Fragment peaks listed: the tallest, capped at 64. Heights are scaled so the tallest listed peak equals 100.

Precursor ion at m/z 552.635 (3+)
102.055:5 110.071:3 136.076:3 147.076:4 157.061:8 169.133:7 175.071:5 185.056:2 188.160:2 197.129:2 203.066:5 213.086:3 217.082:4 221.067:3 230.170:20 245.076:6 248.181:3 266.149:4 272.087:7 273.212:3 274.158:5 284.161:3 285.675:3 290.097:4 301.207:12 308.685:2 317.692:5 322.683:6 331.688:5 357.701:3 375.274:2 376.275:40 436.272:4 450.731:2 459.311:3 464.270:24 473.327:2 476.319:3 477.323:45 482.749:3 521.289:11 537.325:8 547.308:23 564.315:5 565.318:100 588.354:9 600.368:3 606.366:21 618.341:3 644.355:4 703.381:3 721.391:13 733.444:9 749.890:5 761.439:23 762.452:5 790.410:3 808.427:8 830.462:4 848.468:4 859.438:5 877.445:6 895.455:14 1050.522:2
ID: [TMT6plex]-AYTPVSSDETK[TMT6plex] (0.99)
Chemical formula: C67[13C]8H120N14[15N]2O25
Intensity explained: 84%
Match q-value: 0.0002
Source protein: NADH-cytochrome b5 reductase 2 (CYB5R2, Q5ZHX7)
Species: Gallus gallus
Precursor neutral mass: 1654.883 Da
Order taken from the database: P4-V5
Fragment matches: [(565.318, "b3"), (477.323, "y2"), (376.275, "y1"), (464.270, "b2"), (761.439, "b5"), (547.308, "b3-H2O"), (606.366, "y3"), (230.170, "cleaved tag"), (895.455, "y6"), (721.391, "y4"), (301.207, "b1"), (588.354, "y3-H2O"), (733.444, "a5"), (808.427, "y5"), (537.325, "a3"), (157.061, "int(SS-H2O)"), (272.087, "int(SSD-H2O)"), (169.133, "int(PV-CO)"), (877.445, "y6-H2O"), (245.076, "int(DE)"), (175.071, "int(SS)"), (203.066, "int(SD)"), (102.055, "imm E"), (290.097, "int(SSD)"), (830.462, "b6-H2O"), (266.149, "int(PVS-H2O)"), (147.076, "int(SS-CO)"), (848.468, "b6"), (644.355, "b4-H2O"), (436.272, "a2"), (217.082, "int(DE-CO)"), (273.212, "a1"), (703.381, "y4-H2O"), (790.410, "y5-H2O"), (284.161, "int(PVS)"), (136.076, "imm Y"), (459.311, "y2-H2O"), (185.056, "int(SD-H2O)"), (1050.522, "b8"), (197.129, "int(PV)")]

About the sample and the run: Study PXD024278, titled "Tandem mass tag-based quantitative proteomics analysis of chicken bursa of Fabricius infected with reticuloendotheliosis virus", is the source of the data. The origin of the sample is Gallus gallus. Experimental condition: strain: specific-pathogen-free chicken; material: bursa of Fabricius; fraction: 5. Peptides were generated by digestion with trypsin. Note that the data were acquired on Q Exactive Plus with HCD fragmentation.